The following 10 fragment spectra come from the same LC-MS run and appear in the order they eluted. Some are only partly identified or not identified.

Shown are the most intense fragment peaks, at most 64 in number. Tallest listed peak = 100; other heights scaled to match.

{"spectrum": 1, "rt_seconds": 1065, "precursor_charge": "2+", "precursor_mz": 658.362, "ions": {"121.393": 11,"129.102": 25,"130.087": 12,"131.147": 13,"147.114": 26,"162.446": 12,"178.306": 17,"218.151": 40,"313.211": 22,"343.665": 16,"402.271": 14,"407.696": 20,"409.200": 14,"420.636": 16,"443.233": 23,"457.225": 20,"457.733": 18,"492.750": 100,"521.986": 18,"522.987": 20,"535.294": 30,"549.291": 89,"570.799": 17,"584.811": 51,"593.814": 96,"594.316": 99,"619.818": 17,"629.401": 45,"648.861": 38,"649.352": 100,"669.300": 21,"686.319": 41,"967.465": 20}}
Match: RREEDQVALAK as its M+1 isotope
Probability correct: 0.99
Identified fragments:
y1-H2O	129.102
y1-NH3	130.087
y1	147.114
y2	218.151
b2	313.211
b5++	343.665
y4	402.271
b6++	407.696
b7++	457.225
b8++	492.750
b9++	549.291
b10++	584.811
y6	629.401
p-H2O++	648.861
p-NH3++	649.352
b5-NH3	669.300
b5	686.319
b8-NH3	967.465

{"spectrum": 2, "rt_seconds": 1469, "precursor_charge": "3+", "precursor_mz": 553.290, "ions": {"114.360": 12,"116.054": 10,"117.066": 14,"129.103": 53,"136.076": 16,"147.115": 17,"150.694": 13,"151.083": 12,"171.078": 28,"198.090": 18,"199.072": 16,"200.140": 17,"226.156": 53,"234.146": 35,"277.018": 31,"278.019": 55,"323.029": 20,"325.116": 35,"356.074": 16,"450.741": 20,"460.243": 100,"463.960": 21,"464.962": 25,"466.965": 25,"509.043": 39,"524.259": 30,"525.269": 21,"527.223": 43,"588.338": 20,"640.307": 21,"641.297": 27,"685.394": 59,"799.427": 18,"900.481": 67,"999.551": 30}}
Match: QSGSANLVTNPKPESK as its M+1 isotope
Probability correct: 0.99
Identified fragments:
y1-H2O	129.103
y1	147.115
b2-H2O	198.090
b2-NH3	199.072
internal PK	226.156
y2	234.146
y8++	450.741
y4	460.243
b6-H2O	527.223
y5	588.338
b7-H2O	640.307
b7-NH3	641.297
y6	685.394
y7	799.427
y8	900.481
y9	999.551

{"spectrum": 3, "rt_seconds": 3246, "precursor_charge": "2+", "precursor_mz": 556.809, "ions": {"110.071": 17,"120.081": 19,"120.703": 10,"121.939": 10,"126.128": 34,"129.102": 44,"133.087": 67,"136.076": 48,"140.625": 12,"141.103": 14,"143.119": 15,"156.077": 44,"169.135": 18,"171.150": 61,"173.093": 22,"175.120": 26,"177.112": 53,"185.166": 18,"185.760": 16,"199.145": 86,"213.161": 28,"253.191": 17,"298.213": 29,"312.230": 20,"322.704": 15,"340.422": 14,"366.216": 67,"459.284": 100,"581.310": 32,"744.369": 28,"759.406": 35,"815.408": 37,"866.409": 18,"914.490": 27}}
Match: VVVAYGGTPIH
Probability correct: 0.99
Identified fragments:
immonium H	110.071
immonium Y	136.076
y1	156.077
a2	171.150
b2	199.145
b3	298.213
y3	366.216
y6	581.310
y7	744.369
y8	815.408

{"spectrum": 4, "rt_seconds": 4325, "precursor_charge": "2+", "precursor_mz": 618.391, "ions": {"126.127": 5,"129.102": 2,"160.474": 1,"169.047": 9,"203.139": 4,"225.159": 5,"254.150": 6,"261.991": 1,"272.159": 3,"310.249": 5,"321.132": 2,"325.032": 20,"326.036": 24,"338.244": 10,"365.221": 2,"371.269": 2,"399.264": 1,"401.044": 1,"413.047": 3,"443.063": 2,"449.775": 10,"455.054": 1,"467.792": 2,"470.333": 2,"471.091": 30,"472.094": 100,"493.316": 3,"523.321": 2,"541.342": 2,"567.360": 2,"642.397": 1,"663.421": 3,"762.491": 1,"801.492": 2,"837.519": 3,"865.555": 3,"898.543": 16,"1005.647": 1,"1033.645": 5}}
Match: GTIVGIKPAPVIA
Probability correct: 0.90
Identified fragments:
y2	203.139
b3-H2O	254.150
b3	272.159
y4	399.264
b10++	467.792
b6-H2O	523.321
b6	541.342
y6	567.360
b9	837.519
y9	865.555
a11	1005.647
b11	1033.645

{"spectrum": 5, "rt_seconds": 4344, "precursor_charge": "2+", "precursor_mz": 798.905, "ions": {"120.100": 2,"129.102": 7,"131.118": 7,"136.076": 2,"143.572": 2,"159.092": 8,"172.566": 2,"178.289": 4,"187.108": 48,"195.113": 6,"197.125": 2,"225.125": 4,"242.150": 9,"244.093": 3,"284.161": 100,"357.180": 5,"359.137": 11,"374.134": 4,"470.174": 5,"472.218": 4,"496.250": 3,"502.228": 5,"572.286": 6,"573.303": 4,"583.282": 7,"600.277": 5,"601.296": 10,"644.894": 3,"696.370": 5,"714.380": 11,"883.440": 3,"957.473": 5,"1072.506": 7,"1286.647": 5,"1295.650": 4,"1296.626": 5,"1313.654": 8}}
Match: LQDGWLSNGDKVPPA
Probability correct: 0.85
Identified fragments:
immonium W	159.092
y2	187.108
internal PP	195.113
b2-NH3	225.125
b2	242.150
internal QD	244.093
y3	284.161
b3	357.180
internal DGW	359.137
internal SNGD	374.134
internal DGWL	472.218
a5	572.286
b5	600.277
b12-H2O	1295.650
b12-NH3	1296.626
b12	1313.654

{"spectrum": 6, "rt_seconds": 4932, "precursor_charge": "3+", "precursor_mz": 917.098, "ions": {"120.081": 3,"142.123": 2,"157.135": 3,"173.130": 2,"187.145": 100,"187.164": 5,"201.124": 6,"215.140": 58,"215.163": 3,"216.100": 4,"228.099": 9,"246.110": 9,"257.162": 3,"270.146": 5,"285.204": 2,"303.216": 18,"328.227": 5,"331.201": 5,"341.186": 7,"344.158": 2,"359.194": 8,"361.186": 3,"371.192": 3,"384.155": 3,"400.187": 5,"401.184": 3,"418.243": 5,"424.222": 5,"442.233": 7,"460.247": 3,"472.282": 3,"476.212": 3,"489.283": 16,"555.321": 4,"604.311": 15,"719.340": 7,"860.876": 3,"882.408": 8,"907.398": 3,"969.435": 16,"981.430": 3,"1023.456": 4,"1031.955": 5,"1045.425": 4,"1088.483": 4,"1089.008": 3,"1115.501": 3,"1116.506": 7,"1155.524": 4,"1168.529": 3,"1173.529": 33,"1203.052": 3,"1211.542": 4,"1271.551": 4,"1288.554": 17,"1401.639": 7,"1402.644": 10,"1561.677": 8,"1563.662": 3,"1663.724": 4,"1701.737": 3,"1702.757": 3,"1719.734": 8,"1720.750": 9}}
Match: TLISSAITNQGTC[+57.0215]LDGFSYDDADRK as its M+1 isotope
Probability correct: 0.99
Identified fragments:
immonium F	120.081
internal IS-CO	173.130
a2	187.145
internal IS	201.124
b2	215.140
internal TN	216.100
internal SSA-H2O	228.099
internal SSA	246.110
y2-H2O	285.204
y2	303.216
b3	328.227
internal TNQ	344.158
internal ISSA	359.194
internal TNQG	401.184
y3	418.243
y8-H2O++	476.212
y4	489.283
b6-H2O	555.321
y5	604.311
y6	719.340
y7	882.408
y8	969.435
y17++	981.430
y18++	1031.955
y19++	1088.483
y20-NH3++	1115.501
y9	1116.506
y10-H2O	1155.524
y10	1173.529
y11	1288.554
y12	1401.639
y12 isotope	1402.644
y13	1561.677
y15-H2O	1701.737
y15	1719.734
y15 isotope	1720.750

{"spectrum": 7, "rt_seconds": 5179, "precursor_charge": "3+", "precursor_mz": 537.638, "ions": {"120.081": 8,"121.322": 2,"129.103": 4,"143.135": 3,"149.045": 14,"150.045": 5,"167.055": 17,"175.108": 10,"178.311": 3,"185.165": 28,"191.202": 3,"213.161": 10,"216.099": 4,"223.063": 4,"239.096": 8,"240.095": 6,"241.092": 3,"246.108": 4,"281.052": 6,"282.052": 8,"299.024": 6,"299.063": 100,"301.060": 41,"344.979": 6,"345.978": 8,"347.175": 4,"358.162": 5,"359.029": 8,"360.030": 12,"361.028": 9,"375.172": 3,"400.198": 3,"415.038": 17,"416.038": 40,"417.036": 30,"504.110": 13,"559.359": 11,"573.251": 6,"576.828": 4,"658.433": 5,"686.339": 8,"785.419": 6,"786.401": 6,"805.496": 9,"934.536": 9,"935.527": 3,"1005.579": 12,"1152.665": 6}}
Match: VLSGTFAEFVGNLKK as its M+1 isotope
Probability correct: 0.99
Identified fragments:
immonium F	120.081
y1-H2O	129.103
a2	185.165
b2	213.161
y5	559.359
y10++	576.828
y6	658.433
y7	805.496
y8	934.536
y9	1005.579

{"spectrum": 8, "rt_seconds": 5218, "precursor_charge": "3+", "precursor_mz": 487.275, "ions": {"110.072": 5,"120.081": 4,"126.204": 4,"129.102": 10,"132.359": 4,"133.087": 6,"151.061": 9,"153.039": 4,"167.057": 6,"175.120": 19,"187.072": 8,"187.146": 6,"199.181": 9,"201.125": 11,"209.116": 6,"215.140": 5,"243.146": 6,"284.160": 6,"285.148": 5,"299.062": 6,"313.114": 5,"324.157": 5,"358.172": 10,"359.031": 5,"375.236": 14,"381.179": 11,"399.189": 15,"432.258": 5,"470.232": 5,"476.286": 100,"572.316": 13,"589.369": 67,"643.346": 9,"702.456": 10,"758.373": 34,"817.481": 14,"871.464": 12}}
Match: [+57.0215]-GKDTIADIITSIR
Probability correct: 0.70
Identified fragments:
y1	175.120
internal AD	187.072
internal TI-CO	187.146
internal SI	201.125
internal TI	215.140
b2	243.146
b3	358.172
y3	375.236
y4	476.286
y5	589.369
b6	643.346
y6	702.456
b7	758.373
y7	817.481
b8	871.464

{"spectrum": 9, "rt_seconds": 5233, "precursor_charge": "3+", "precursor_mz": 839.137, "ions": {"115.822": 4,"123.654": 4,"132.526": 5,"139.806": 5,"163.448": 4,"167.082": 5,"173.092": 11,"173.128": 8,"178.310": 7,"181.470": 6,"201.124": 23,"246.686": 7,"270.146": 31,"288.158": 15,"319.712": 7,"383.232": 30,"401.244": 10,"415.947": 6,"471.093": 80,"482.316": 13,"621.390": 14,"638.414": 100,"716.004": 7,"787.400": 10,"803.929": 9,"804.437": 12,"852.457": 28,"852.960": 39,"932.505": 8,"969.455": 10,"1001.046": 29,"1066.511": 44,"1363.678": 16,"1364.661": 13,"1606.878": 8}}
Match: SLSLLPSLPPPSEVVTGSDPRPIR as its M+1 isotope
Probability correct: 0.90
Identified fragments:
a2	173.128
b2	201.124
b3-H2O	270.146
b3	288.158
y5++	319.712
b4-H2O	383.232
b4	401.244
y5-NH3	621.390
y5	638.414
y15++	803.929
y15++ isotope	804.437
y16++	852.457
y16++ isotope	852.960
y19++	1001.046
y15	1606.878

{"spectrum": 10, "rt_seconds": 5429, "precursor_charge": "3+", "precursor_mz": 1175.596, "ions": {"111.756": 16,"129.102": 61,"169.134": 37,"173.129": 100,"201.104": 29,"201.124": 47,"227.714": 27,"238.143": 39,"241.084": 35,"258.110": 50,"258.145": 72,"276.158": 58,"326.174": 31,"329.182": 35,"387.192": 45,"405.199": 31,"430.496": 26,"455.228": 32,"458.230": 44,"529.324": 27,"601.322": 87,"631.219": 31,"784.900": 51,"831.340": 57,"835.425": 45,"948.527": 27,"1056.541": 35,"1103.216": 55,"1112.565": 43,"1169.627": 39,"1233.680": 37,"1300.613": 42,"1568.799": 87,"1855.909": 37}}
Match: TVQEEEDLDKLLAALGETPAAERPASSTPVEEK as its M+1 isotope
Probability correct: 0.90
Identified fragments:
y1-H2O	129.102
a2	173.129
b2	201.124
internal QE	258.110
y2-H2O	258.145
y2	276.158
internal PVE	326.174
b3	329.182
y3-H2O	387.192
y3	405.199
b4	458.230
y5	601.322
y15++	784.900
b7	831.340
y16++	835.425
y15	1568.799
y18	1855.909

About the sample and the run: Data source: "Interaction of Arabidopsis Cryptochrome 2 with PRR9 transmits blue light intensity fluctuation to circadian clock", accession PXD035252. Organism: Arabidopsis thaliana. Experimental condition: genotype: PRR9:PRR9-GFP transgenic; material: seedlings; treatment: blue light 40 µmol m-2 s-1; time: 5 h blue light from ZT0 (ZT5); medium: MS medium with 3% sucrose; extract: GFP-Trap immunoprecipitation of PRR9-GFP, on-bead trypsin digest. The sample was digested using trypsin. Instrument used: Orbitrap Fusion Lumos. Fragmentation used: HCD.